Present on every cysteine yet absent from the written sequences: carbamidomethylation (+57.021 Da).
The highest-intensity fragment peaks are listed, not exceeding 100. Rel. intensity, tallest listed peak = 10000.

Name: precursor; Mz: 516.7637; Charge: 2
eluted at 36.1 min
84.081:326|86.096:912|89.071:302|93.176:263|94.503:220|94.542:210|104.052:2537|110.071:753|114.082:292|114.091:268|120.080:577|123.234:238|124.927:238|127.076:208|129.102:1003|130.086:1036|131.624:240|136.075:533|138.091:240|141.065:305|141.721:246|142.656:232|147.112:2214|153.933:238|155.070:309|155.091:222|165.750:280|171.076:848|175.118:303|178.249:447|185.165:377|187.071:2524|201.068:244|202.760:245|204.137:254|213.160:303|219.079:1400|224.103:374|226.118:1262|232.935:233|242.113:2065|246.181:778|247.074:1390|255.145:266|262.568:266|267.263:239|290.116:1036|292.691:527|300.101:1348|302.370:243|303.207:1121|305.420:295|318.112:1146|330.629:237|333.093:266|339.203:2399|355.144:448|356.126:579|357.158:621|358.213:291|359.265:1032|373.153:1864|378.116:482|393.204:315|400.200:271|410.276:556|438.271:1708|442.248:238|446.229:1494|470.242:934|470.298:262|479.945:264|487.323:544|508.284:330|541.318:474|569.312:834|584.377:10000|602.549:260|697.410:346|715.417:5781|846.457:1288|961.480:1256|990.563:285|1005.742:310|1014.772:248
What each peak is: 84.08 [imm K-NH3] | 86.10 [imm L/I] | 104.05 [imm M] | 129.10 [y1-H2O] | 130.09 [y1-NH3] | 147.11 [y1] | 185.17 [internal LV-CO] | 187.07 [b2] | 213.16 [internal LV] | 219.08 [internal DM-CO] | 226.12 [internal PQ] | 246.18 [y2] | 247.07 [internal DM] | 290.12 [a3] | 292.69 [y5++] | 300.10 [b3-H2O] | 318.11 [b3] | 339.20 [internal PQL] | 357.16 [internal MPQ] | 358.21 [y6++] | 359.27 [y3] | 378.12 [internal DMM] | 438.27 [internal PQLV] | 470.24 [internal MPQL] | 470.30 [y4-NH3] | 487.32 [y4] | 584.38 [y5] | 715.42 [y6] | 846.46 [y7] | 961.48 [y8]
Call: ADMMPQLVK, very high
Mods: none | Elemental formula: C44H77N11O13S2 | Calculated mass: 1031.5144 Da | Precursor error: -1.5 ppm | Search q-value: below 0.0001 | Neutral mass: 1031.513 Da

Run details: The sample under study is from Prevotella intermedia ATCC 25611 = DSM 20706. Sample conditions: strain: ATCC 25611. The peptides come from proteins digested with trypsin. The experiment used Orbitrap Fusion Lumos as its mass spectrometer.